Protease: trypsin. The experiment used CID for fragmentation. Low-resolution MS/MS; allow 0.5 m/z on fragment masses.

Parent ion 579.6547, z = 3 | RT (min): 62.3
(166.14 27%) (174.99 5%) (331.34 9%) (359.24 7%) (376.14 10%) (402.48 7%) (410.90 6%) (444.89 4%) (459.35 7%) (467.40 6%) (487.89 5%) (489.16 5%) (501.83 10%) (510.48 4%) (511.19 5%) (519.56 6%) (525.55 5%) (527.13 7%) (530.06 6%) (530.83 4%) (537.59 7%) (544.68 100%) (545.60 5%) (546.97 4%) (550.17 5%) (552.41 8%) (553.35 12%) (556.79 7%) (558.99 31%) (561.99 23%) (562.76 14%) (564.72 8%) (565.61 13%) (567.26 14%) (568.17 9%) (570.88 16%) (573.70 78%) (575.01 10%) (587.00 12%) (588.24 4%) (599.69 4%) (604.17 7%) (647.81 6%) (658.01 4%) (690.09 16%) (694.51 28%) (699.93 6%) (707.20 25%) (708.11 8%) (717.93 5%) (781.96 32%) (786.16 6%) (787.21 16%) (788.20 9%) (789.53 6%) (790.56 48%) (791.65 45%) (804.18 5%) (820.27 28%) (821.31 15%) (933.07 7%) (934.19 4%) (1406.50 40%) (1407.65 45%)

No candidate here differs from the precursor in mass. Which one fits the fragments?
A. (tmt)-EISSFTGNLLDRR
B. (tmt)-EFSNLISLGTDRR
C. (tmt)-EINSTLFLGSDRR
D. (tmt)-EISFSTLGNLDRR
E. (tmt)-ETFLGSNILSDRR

B: (tmt)-EFSNLISLGTDRR.

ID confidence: 0.99
Peak identities:
y2^2	166.14
y1	174.99
y2 or a1	331.34
y7^2	402.48
y8^2	459.35
b6^2	467.40
b7-H2O^2	501.83
y4-NH3	530.06
y4	546.97
b8^2	567.26
parent-H2O^3	573.70
b3-H2O	575.01
b9-H2O^2 or y5-NH3	587.00
y5	604.17
y12^2 or b4-NH3	690.09
b4	707.20
b4 isotope	708.11
b12^2	781.96
y7-NH3	787.21
y7-NH3 isotope	788.20
y7	804.18
b5	820.27
b5 isotope	821.31
b11	1406.50
b11 isotope	1407.65